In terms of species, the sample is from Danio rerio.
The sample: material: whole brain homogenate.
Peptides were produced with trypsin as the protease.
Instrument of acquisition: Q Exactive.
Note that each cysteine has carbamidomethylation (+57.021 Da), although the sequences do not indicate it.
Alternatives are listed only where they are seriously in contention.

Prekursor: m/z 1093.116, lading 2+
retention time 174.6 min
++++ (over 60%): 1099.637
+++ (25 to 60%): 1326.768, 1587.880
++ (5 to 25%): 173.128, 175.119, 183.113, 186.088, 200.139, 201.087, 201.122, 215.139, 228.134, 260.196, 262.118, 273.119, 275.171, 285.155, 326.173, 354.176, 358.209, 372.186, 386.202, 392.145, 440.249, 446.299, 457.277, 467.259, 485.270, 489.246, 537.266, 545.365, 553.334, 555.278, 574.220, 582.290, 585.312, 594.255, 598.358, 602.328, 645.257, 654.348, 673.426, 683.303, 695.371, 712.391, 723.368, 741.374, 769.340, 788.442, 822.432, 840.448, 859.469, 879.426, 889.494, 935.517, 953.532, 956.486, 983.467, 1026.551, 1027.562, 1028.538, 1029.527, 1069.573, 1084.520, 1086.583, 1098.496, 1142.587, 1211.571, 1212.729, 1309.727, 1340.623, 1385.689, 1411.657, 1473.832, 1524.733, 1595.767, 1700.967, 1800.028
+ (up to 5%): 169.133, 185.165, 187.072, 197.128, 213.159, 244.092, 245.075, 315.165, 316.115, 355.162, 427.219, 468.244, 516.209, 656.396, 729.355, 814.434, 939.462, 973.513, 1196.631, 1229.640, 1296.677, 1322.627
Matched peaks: 260.196 y2 | 446.299 y4 | 545.365 y5 | 673.426 y6 | 788.442 y7 | 889.494 y8 | 1099.637 y10 | 1212.729 y11 | 1326.768 y12 | 1473.832 y13 | 1587.880 y14 | 1700.967 y15 | 1800.028 y16 | 201.122 b2 | 386.202 b4 | 485.270 b5 | 598.358 b6 | 712.391 b7 | 859.469 b8 | 973.513 b9 | 1086.583 b10 | 656.396 y6-NH3 | 1309.727 y12-NH3 | 1027.562 y19-H2O++ | 183.113 b2-H2O | 467.259 b5-H2O | 468.244 b5-NH3 | 695.371 b7-NH3 | 956.486 b9-NH3 | 1069.573 b10-NH3 | 173.128 a2 | 358.209 a4 | 457.277 a5 | 185.165 int. VL-CO | 186.088 int. GQ | 197.128 int. LT-H2O | 200.139 int. QV-CO | 213.159 int. VL | 215.139 int. LT | 228.134 int. QV | 244.092 int. DQ | 262.118 int. NF | 273.119 int. SGQ | 285.155 int. GQV | 315.165 int. QVS | 372.186 int. SGQV | 427.219 int. PLTD | 489.246 int. LNFN | 555.278 int. PLTDQ | 654.348 int. PLTDQV
Putative peptide: LSGQVLNFNLPLTDQVSVIK, 99%
Chemical formula: C99H165N25O30 | Monoisotopic mass: 2184.2154 Da | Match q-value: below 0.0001 | Protein match: Splicing factor 3A subunit 1 isoform X1 (sf3a1, A0AC58G8E2) | Measured neutral mass: 2184.217 Da | Order not shown by the fragments: L1-S2, G3-Q4, P11-L12, S17-V18, I19-K20
Another precursor seems to contribute: QAFDEAIAELDTLNEESYK (2+, m/z 1093.51): 769.340 y6 | 983.467 y8 | 1098.496 y9 | 1340.623 y11 | 1411.657 y12